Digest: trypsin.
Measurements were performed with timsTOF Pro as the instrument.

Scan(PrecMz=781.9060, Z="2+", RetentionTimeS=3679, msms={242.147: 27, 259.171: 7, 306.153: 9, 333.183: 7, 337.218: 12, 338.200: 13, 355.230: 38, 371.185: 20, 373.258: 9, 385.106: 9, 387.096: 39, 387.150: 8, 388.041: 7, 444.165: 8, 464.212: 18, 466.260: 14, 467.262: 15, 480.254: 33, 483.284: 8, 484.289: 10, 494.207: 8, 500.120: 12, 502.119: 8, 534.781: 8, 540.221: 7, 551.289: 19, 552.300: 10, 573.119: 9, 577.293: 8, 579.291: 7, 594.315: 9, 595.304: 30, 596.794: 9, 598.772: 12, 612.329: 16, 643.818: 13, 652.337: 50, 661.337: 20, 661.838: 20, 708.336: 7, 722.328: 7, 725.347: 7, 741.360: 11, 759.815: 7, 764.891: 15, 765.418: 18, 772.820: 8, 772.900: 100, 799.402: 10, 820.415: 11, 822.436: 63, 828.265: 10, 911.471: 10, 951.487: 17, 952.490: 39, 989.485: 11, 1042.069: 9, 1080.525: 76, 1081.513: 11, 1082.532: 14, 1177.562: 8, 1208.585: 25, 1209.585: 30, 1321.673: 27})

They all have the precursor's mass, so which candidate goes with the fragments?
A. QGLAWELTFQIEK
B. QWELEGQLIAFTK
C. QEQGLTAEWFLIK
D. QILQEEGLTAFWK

Answer: D
The b and y ion matches total 1 for A, 1 for B, 0 for C and 15 for D.

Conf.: 99%
Fragment assignments: [(772.90, "precursor-H2O++"), (1080.53, "y9"), (822.44, "y7"), (652.34, "y5"), (355.23, "b3"), (480.25, "y3"), (1209.59, "y10 M+1"), (595.30, "b5-NH3"), (1321.67, "y11"), (242.15, "b2"), (1208.59, "y10"), (661.84, "y11++ M+1"), (371.19, "internal-LQE"), (661.34, "y11++"), (551.29, "y4"), (765.42, "y6"), (951.49, "y8"), (612.33, "b5"), (466.26, "b4-NH3"), (338.20, "b3-NH3"), (337.22, "b3-H2O"), (741.36, "b6"), (911.47, "b8"), (594.32, "b5-H2O"), (444.17, "internal-QEEG"), (483.28, "b4"), (333.18, "y2")]